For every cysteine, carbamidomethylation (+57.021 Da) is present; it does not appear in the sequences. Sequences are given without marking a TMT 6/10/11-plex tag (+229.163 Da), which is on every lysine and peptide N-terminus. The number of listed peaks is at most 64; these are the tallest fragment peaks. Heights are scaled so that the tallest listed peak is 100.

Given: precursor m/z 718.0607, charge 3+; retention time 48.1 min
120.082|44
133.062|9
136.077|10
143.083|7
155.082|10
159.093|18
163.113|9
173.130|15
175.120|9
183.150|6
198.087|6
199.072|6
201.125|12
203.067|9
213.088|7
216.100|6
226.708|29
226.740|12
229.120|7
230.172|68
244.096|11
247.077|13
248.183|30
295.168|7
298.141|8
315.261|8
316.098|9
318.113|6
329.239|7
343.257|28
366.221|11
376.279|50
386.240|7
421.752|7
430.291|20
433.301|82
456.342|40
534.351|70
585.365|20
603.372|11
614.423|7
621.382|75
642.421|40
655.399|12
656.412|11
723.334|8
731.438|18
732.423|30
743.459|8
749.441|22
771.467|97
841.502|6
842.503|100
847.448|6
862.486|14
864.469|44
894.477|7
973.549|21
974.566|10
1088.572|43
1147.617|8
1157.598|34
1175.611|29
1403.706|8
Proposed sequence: LLWEAMDSIDQSTGK
Posterior probability: 99%
PTMs: only the fixed ones | Error: +14.6 ppm | Intensity explained: 72% | Backbone bonds with an ion: 14 of 14 | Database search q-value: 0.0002 | Precursor neutral mass: 2151.160 Da | Stretches of unproven order: none
Identified fragments:
120.082|44 ?
133.062|9 ?
136.077|10 ?
143.083|7 ?
155.082|10 ?
159.093|18 imm W
163.113|9 ?
173.130|15 internal SI-CO
175.120|9 ?
183.150|6 ?
198.087|6 internal QS-H2O
199.072|6 ?
201.125|12 internal SI
203.067|9 internal DS
213.088|7 ?
216.100|6 internal QS
226.708|29 ?
226.740|12 ?
229.120|7 internal ID
230.172|68 whole tag
244.096|11 internal DQ
247.077|13 internal MD
248.183|30 ?
295.168|7 ?
298.141|8 ?
315.261|8 a1
316.098|9 ?
318.113|6 internal AMD
329.239|7 ?
343.257|28 b1
366.221|11 y5-H2O 2+
376.279|50 y1
386.240|7 ?
421.752|7 ?
430.291|20 ?
433.301|82 y2
456.342|40 b2
534.351|70 y3
585.365|20 ?
603.372|11 y4-H2O
614.423|7 a3
621.382|75 y4
642.421|40 b3
655.399|12 ?
656.412|11 ?
723.334|8 ?
731.438|18 ?
732.423|30 ?
743.459|8 ?
749.441|22 y5
771.467|97 b4
841.502|6 ?
842.503|100 b5
847.448|6 y6-NH3
862.486|14 ?
864.469|44 y6
894.477|7 ?
973.549|21 b6
974.566|10 b6 isotope
1088.572|43 b7
1147.617|8 a8
1157.598|34 b8-H2O
1175.611|29 b8
1403.706|8 b10

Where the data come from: This sample is of Arabidopsis thaliana origin. Conditions of this sample: material: whole seedlings. The digest was prepared with trypsin. Peptides were fragmented with HCD and the spectra were recorded on Q Exactive.